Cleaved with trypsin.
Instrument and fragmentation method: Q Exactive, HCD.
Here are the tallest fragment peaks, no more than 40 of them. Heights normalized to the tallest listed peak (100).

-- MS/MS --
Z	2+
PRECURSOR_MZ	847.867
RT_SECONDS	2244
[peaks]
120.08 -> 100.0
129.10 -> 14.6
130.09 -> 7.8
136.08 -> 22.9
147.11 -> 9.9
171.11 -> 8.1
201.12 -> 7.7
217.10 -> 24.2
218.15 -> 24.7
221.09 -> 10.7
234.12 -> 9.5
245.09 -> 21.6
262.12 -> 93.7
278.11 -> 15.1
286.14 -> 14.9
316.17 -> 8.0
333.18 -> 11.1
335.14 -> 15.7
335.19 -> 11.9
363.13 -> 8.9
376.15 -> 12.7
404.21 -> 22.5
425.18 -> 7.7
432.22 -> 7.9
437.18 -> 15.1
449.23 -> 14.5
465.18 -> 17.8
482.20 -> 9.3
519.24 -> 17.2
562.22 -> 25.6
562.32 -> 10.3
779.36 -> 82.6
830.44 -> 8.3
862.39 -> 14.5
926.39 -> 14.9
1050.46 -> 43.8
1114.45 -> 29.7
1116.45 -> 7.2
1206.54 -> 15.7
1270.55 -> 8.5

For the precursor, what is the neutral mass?
That works out to 1693.719 Da: (m/z − 1.00728) × 2.

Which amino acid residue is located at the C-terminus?
K = lysine.

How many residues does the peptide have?
Residues: 15.

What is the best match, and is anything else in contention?
FNYGVGMM(ox)PYDADAK
Estimated probability: 0.95
Other candidates: none

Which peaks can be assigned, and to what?
120.08: immonium F, 129.10: y1-H2O, 130.09: y1-NH3, 136.08: immonium Y, 147.11: y1, 201.12: y2-NH3, 218.15: y2, 221.09: internal YG, 234.12: a2, 245.09: b2-NH3, 262.12: b2, 278.11: internal NY, 333.18: y3, 335.14: internal NYG, 376.15: internal PYD, 404.21: y4, 425.18: b3, 465.18: b4-NH3, 482.20: b4, 519.24: y5, 562.22: internal PYDAD, 779.36: y7, 862.39: y8-CH4SO, 926.39: y8, 1050.46: y10-CH4SO, 1114.45: y10, 1206.54: y12-CH4SO, 1270.55: y12